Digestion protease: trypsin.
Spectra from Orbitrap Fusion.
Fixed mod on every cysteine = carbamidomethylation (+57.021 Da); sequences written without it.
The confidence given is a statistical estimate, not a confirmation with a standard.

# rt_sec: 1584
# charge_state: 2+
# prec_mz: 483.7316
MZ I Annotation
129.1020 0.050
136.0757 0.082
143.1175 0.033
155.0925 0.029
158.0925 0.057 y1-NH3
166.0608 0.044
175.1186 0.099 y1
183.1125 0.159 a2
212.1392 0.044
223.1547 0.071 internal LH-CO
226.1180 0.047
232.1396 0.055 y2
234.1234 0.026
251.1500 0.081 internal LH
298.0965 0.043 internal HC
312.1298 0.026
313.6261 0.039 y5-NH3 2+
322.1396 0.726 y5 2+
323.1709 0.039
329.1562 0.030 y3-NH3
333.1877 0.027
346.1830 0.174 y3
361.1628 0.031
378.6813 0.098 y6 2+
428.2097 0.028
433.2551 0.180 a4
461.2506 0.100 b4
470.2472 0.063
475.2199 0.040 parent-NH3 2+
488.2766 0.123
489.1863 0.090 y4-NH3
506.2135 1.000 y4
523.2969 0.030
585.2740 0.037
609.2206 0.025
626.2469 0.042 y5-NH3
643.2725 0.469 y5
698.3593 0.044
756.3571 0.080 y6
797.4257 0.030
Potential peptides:
  [-17.0265]-QVLHCNGR - confident
Molecular formula: C39H63N15O12S
Error: -1.5 ppm
Share of listed intensity explained: 81%
Bonds covered: 6 of 7
Precursor neutral mass: 965.449 Da